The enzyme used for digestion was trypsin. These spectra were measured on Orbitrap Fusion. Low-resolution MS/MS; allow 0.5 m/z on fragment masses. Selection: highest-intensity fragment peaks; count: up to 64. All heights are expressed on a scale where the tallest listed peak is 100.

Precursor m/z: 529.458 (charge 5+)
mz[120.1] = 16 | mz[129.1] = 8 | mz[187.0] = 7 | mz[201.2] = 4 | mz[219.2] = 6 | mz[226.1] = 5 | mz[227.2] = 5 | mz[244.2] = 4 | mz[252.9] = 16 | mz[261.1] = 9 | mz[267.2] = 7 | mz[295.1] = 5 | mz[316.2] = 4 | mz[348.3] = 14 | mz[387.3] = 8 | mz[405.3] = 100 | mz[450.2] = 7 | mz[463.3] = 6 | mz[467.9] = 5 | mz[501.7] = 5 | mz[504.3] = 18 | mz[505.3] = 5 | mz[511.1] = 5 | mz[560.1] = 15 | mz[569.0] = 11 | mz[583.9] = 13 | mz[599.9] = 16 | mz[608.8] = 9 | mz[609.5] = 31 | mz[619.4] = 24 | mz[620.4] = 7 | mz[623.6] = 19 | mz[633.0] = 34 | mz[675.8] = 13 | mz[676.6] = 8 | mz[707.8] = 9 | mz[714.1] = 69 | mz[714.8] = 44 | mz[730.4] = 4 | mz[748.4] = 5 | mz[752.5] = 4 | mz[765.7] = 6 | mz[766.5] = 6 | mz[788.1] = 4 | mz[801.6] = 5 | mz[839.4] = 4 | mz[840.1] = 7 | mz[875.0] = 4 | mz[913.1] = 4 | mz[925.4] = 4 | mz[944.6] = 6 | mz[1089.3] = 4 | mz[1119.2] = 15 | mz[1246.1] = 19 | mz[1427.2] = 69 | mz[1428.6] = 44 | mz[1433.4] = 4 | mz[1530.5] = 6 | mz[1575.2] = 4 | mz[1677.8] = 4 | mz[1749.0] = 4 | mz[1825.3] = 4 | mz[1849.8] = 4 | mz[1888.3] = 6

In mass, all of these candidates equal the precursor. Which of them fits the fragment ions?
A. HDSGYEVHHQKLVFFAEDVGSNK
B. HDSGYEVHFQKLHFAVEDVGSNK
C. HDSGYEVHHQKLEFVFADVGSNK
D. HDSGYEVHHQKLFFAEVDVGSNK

Option A. Ion types: b and y; matched: 22 for A, 16 for B, 13 for C and 14 for D.

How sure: near certain
Fragment annotation:
mz,ion
261.1,y2
348.3,y3
405.3,y4
504.3,y5
252.9,y5^2
619.4,y6
748.4,y7
925.4,b8
463.3,b8^2
1677.8,b14
839.4,b14^2
913.1,b15^2
633.0,b16^3
675.8,b17^3
714.1,b18^3
129.1,y1-18
244.2,y2-17
387.3,y4-18
730.4,y7-18
560.1,b5 or b14^3
120.1,imm. F
505.3,y5 M+1
620.4,y6 M+1